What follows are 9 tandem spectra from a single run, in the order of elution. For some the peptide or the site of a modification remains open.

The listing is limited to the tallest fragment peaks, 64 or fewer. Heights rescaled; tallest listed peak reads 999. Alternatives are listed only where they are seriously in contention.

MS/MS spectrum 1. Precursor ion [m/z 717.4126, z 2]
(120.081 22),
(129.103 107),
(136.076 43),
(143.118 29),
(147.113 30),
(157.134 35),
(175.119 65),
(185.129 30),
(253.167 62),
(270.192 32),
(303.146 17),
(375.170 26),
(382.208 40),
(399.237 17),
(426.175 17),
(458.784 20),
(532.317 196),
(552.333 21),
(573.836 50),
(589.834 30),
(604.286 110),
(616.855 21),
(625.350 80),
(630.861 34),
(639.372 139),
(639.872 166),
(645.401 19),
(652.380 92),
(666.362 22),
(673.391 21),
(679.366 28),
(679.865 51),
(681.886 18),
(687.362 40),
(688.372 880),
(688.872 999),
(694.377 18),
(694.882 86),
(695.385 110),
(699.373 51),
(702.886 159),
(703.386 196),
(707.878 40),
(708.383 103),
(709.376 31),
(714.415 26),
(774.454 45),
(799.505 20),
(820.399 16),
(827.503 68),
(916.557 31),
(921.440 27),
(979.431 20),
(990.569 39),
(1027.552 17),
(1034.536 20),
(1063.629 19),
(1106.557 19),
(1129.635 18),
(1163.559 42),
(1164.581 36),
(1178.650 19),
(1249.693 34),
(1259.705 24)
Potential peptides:
1. AIADFK[Methyl]ELTAGKR, 40%
Marked peaks: imm F at 120.08, a2 at 157.13, y1 at 175.12, b2 at 185.13, y8++ at 458.78, y5 at 532.32, y10++ at 589.83, y11++ at 625.35, y6 at 645.40, y12++ at 681.89, y7 at 774.45, y8 at 916.56, y9 at 1063.63, y10 at 1178.65, y11 at 1249.69, b12 at 1259.71

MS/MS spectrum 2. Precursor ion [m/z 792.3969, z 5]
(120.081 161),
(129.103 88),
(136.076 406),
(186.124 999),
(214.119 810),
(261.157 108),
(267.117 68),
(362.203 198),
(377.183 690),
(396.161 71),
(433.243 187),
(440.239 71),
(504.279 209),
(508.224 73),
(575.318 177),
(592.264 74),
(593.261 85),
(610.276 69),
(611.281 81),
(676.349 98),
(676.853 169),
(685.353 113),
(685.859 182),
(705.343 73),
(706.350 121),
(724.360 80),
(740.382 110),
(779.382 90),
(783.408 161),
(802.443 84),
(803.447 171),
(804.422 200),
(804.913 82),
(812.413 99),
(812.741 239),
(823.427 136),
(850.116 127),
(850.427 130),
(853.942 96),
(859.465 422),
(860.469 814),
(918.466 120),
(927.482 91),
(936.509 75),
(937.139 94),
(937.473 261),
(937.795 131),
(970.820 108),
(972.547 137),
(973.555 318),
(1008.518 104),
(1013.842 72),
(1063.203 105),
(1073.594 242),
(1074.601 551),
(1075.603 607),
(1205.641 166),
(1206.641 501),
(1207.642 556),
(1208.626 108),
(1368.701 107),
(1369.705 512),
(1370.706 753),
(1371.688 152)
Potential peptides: not identified

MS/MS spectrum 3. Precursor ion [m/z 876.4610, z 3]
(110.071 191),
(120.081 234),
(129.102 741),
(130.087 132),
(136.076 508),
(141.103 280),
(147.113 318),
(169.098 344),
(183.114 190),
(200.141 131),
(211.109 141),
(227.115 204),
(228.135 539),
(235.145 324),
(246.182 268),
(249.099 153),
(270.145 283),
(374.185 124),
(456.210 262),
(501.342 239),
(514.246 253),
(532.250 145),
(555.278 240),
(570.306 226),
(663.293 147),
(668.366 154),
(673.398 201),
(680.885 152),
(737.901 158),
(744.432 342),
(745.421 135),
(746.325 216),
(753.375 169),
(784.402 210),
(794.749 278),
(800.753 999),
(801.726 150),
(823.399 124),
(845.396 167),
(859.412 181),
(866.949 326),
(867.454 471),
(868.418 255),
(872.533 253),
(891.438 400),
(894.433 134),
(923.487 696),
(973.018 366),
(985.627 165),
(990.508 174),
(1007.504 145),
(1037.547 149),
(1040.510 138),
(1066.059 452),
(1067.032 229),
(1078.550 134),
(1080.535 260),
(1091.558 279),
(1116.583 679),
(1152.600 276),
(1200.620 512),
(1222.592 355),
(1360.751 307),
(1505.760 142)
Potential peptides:
1. LNPATGEVLEENP[Oxidation]DFLKAGDAAIVK, 70%
Marked peaks: imm F at 120.08, y1-H2O at 129.10, y1-NH3 at 130.09, y1 at 147.11, a2 at 200.14, b2-NH3 at 211.11, b2 at 228.14, y2 at 246.18, internal PAT at 270.15, internal PATGE at 456.21, y5 at 501.34, internal PATGEV at 555.28, y7 at 673.40, y13++ at 680.89, y14++ at 737.90, y8 at 744.43, y23+++ at 800.75, y16++ at 866.95, y16++ 13C at 867.45, y9 at 872.53, y17++ at 923.49, y18++ at 973.02, y10 at 985.63, b10-NH3 at 1007.50, y19++ at 1037.55, y20++ at 1066.06, y21++ at 1116.58, y23++ at 1200.62, y13 at 1360.75

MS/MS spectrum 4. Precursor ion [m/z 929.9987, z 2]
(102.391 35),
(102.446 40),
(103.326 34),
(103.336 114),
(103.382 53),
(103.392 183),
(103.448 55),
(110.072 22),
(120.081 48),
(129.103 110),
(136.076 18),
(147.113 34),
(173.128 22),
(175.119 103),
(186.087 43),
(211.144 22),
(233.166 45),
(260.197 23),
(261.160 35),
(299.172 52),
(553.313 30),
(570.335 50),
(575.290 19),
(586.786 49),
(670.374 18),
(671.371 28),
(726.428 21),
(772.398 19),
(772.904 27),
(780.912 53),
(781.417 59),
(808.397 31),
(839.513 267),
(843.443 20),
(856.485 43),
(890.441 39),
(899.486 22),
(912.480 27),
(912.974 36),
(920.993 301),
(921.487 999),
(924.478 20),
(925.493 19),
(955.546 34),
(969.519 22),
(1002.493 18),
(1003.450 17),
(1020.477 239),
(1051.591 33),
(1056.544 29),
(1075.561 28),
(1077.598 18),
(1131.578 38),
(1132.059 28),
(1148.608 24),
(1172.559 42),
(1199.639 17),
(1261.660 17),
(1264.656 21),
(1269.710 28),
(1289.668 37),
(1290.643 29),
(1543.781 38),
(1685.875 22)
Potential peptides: no reliable match

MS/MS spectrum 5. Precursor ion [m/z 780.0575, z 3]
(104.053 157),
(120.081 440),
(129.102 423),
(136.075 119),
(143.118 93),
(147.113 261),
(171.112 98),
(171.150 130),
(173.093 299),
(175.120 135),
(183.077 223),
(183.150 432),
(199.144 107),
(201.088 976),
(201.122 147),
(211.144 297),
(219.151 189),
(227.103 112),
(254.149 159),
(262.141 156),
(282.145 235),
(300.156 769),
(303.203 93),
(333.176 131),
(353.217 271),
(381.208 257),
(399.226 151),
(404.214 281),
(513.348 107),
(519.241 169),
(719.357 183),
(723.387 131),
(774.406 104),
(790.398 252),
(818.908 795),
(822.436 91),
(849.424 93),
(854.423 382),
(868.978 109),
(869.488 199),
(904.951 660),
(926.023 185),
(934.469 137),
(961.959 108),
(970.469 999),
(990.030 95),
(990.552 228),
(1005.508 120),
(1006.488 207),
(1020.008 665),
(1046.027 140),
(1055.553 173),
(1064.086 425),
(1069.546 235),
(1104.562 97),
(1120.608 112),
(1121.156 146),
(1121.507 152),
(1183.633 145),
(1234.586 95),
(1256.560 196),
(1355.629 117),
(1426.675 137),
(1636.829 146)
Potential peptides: no confident match

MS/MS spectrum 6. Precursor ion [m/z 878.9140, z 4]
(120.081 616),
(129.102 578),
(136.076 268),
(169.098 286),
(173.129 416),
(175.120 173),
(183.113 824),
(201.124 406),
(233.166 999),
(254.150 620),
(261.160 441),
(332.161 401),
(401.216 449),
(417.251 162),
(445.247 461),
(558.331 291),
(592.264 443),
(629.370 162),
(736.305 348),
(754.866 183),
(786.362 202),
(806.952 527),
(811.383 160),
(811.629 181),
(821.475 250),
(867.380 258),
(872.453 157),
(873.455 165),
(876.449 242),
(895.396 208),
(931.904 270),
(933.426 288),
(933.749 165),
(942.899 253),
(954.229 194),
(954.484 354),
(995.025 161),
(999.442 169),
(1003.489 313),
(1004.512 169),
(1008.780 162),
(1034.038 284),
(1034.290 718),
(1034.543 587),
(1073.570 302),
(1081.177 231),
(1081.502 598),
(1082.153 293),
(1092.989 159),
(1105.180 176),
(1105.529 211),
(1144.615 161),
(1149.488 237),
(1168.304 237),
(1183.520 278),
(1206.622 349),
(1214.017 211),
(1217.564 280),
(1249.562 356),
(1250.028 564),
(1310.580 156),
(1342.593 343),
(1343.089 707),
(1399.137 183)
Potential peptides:
1. VTAPAYLISVAENDAIEYVSNSPM[Oxidation]ASENHPER, carrying a sodium ion in place of a proton (+21.982 Da) at an undetermined site, 25%
2. VTAPAYLISVAENDAIEYVSNSPMASENH[Oxidation]PER plus a sodium ion in place of a proton (+21.982 Da), site not determined, 10%
The peaks do not settle the modification site.
Marked peaks for the first candidate: imm Y at 136.08, a2 at 173.13, y1 at 175.12, b2-H2O at 183.11, b2 at 201.12, b3-H2O at 254.15, internal PAY at 332.16, y3 at 401.22, internal PAYL at 445.25, internal PAYLI at 558.33, y10++ at 592.26, y13++ at 736.31, y15++ at 867.38, y24+++ at 895.40, y16++ at 942.90, y17++ at 999.44, y29+++ at 1081.18, y29+++ 13C at 1081.50, y20++ at 1149.49, y10 at 1183.52, y21++ at 1214.02, y24-CH4SO++ at 1310.58, y24++ at 1342.59, y24++ 13C at 1343.09, y25++ at 1399.14

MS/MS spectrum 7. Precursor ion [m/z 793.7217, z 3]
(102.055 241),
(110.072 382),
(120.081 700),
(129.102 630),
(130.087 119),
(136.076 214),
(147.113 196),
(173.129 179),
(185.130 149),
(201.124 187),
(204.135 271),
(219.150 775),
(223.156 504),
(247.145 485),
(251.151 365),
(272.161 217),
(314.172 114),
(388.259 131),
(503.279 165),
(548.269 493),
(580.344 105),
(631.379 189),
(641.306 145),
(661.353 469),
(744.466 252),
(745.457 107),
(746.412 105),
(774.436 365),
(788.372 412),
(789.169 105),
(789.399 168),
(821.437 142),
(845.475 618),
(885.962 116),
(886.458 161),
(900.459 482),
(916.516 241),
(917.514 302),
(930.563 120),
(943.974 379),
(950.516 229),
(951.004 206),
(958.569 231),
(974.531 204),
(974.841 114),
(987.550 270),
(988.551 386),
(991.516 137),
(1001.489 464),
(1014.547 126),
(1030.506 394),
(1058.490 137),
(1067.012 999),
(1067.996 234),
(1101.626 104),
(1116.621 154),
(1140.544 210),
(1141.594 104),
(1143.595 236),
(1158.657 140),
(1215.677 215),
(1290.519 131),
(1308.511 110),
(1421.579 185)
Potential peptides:
1. VFMDSPEETYSLLALIGNTEK + a sodium ion in place of a proton (+21.982 Da) (site open), 90%
Marked peaks: imm E at 102.06, imm F at 120.08, y1-H2O at 129.10, y1-NH3 at 130.09, imm Y at 136.08, y1 at 147.11, internal SL-CO at 173.13, internal LA at 185.13, internal SL at 201.12, a2 at 219.15, b2 at 247.15, y5 at 548.27, y6 at 661.35, y7 at 774.44, y8 at 845.48, y16++ at 900.46, y17++ at 943.97, y18++ at 1001.49, y19-NH3++ at 1058.49, y19++ at 1067.01, y20++ at 1140.54, b11 at 1308.51

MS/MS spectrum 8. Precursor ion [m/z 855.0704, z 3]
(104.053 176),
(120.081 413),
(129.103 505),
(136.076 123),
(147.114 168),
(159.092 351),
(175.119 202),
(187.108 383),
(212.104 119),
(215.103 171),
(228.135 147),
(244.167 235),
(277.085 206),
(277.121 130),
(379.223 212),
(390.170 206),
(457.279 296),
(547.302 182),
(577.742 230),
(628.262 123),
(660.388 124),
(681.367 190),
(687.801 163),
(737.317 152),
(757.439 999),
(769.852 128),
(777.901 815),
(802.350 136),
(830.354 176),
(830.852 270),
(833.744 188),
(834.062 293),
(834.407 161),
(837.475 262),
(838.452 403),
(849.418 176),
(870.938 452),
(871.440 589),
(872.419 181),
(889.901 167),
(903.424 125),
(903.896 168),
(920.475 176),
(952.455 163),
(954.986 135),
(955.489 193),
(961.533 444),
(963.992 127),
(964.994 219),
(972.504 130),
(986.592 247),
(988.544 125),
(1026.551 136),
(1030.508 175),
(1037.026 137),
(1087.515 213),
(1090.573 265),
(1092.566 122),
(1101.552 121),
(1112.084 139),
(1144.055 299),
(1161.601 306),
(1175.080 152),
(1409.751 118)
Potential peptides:
1. M[Oxidation]ELNGVVIEDTFAEGFPIWVSR plus a calcium ion in place of two protons (+37.947 Da), site not determined, 90%
Marked peaks: imm M at 104.05, imm F at 120.08, imm W at 159.09, y1 at 175.12, b2 at 277.09, y6++ at 379.22, b3 at 390.17, y4 at 547.30, y5 at 660.39, y6 at 757.44, y16++ at 952.46, y8 at 961.53, y18++ at 1030.51, y19++ at 1087.52, y9 at 1090.57, y20++ at 1144.06, y10 at 1161.60

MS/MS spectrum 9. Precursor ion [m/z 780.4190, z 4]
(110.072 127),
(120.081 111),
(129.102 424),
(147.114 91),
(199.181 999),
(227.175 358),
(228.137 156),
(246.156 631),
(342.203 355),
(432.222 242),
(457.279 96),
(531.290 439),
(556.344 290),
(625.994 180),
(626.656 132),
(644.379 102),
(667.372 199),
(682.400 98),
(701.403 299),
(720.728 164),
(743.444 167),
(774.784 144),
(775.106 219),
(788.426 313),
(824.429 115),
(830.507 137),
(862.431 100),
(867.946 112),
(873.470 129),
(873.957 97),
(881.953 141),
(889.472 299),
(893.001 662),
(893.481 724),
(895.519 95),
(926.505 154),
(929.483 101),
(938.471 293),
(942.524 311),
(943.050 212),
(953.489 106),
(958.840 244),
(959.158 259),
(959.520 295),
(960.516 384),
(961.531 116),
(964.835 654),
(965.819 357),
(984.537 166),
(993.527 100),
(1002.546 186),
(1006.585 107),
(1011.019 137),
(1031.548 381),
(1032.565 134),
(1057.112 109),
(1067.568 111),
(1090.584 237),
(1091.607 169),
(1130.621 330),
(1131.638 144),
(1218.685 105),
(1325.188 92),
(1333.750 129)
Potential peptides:
1. LIDVSSIEKIFQIDDHIVAATSGLVADAR with a sodium ion in place of a proton (+21.982 Da) (unlocalised), 90%
Marked peaks: imm H at 110.07, imm F at 120.08, a2 at 199.18, b2 at 227.18, y2 at 246.16, b3 at 342.20, y4 at 432.22, y5 at 531.29, b16+++ at 625.99, y6 at 644.38, y7 at 701.40, y8 at 788.43, y9 at 889.47, y25+++ at 893.48, b16-H2O++ at 929.48, b16++ at 938.47, y10 at 960.52, y27+++ at 964.84, y19++ at 1011.02, y11 at 1031.55, y20++ at 1067.57, y12 at 1130.62

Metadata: The study covers Nitratidesulfovibrio vulgaris str. Hildenborough and Methanococcus maripaludis S2. Stationary-phase cells pelleted, washed, sonicated in Tris; 100 µg protein reduced, alkylated and trypsin-digested by protein aggregation capture; peptides analysed by EASY nanoLC1000 with Orbitrap Exploris 480 MS/MS, label-free. Conditions of this sample: treatment: monoculture; material: whole cells; medium: CCMA medium, anaerobic, 37 °C; time: stationary phase. Proteins were digested with trypsin. Instrument: Orbitrap Exploris 480 (fragmentation by HCD).